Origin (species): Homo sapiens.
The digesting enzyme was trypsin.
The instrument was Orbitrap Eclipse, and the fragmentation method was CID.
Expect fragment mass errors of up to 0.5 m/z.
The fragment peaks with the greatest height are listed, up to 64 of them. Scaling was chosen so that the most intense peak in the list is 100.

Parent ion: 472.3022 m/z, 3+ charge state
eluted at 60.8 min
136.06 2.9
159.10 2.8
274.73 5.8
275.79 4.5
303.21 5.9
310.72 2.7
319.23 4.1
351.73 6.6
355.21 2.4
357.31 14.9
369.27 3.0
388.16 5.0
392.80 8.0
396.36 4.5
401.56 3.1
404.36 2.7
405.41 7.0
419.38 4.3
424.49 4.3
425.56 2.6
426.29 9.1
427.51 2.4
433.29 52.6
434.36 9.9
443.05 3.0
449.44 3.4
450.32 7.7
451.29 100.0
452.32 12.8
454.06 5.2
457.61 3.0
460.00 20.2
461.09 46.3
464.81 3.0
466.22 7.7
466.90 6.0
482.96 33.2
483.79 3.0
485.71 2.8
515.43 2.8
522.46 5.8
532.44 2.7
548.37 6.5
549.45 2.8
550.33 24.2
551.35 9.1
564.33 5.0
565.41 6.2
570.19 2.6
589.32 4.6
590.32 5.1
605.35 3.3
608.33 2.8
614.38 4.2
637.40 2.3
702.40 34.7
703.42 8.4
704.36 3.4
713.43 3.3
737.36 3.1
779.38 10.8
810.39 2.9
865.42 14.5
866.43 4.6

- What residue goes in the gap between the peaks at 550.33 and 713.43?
  Subtraction gives 163.10, which matches the residue mass of tyrosine (Y) (163.06).

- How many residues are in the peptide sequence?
  7 residues.

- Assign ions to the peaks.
  y1 (451.29), b5++ or y1-H2O (433.29), b4 (702.40), b6++ (482.96), y2 (550.33), y3++ (357.31), b5 (865.42), y1 isotope (452.32), y2 isotope (551.35), b4 isotope (703.42), b3 (589.32), b5 isotope (866.43), y3 (713.43), imm. Y (136.06)

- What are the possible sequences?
  (+304.21)-NLGLYVK(+304.21) (strong)